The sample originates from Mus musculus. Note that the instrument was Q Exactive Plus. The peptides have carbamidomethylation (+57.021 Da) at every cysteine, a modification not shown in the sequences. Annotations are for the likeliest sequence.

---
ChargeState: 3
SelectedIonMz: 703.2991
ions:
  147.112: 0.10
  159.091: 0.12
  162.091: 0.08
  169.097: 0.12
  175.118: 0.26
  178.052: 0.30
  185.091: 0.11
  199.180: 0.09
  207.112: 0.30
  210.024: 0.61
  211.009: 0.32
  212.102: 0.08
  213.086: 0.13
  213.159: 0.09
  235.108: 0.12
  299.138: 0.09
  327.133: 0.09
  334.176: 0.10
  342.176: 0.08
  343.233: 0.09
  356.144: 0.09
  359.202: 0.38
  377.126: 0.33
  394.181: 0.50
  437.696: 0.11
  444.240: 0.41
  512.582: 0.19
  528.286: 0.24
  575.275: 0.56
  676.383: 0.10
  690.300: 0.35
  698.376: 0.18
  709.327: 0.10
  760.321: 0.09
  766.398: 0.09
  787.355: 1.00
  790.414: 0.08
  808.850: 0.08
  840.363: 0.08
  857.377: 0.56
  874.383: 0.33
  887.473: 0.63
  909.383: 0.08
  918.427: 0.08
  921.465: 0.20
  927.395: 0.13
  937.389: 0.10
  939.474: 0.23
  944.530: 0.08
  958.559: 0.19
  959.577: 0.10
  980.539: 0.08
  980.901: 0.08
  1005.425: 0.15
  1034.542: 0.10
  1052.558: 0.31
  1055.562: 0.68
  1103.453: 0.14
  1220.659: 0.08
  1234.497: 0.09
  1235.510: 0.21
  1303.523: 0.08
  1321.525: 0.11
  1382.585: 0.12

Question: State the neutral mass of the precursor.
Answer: The m/z less the proton mass (1.00728), all multiplied by 3, is 2106.875 Da.

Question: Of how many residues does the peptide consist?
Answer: It has 18 residues.

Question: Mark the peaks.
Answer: [(175.118, "y1+"), (185.091, "internal SP"), (207.112, "a2+"), (213.086, "internal PD"), (235.108, "b2+"), (342.176, "y3-NH3+"), (359.202, "y3+"), (377.126, "b3-H2O+"), (394.181, "y7++"), (437.696, "y8++"), (575.275, "y5+"), (690.300, "y6+"), (709.327, "internal PPHFTE"), (760.321, "y13++"), (787.355, "y7+"), (808.850, "y14++"), (857.377, "y15++"), (874.383, "y8+"), (937.389, "y16++"), (980.901, "y17++"), (1005.425, "y9+"), (1103.453, "b9+"), (1234.497, "b10+"), (1235.510, "y11+"), (1303.523, "b11-H2O+"), (1321.525, "b11+"), (1382.585, "y12+")]

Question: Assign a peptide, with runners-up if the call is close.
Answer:
- FSCPPHFTEMSPDSEPSR | 99%

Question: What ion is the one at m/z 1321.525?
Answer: m/z 1321.525, ion b11+, the first 11 residues (FSCPPHFTEMS), charge 1+.

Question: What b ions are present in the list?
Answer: b2, b9, b10 and b11.